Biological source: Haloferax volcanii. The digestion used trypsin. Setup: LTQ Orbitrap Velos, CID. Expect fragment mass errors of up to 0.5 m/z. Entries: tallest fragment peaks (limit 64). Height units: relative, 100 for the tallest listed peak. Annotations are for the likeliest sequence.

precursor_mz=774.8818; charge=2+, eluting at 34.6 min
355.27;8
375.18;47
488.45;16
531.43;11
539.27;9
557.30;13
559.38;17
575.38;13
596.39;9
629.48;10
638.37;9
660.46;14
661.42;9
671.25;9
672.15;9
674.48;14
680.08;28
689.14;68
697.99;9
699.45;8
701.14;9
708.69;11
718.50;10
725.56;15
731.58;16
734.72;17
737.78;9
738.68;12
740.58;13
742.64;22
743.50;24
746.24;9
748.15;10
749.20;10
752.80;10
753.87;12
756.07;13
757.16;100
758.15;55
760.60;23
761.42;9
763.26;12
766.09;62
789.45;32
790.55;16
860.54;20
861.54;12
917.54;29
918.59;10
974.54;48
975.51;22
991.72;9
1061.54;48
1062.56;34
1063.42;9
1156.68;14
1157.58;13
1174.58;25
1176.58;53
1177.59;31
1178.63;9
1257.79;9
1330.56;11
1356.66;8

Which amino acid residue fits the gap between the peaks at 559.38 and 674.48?
The match is aspartate (D): gap 115.10, residue mass 115.03.

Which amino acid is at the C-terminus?
R = arginine.

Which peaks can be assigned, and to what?
355.27,b4-H2O
375.18,y3
488.45,y4
531.43,y11++
557.30,b6-H2O
559.38,y5
575.38,b6
638.37,y13++
671.25,b8-H2O
674.48,y6
689.14,y14++
766.09,p-H2O++
789.45,y7
790.55,y7 13C
860.54,y8
861.54,y8 13C
917.54,y9
918.59,y9 13C
974.54,y10
975.51,y10 13C
1061.54,y11
1062.56,y11 13C
1174.58,b13
1176.58,y12
1177.59,y12 13C
1356.66,b15-H2O

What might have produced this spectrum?
TATVDSGGADDAITVR, high, 99%

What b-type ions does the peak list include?
b6 and b13.

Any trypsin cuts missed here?
The peptide contains none.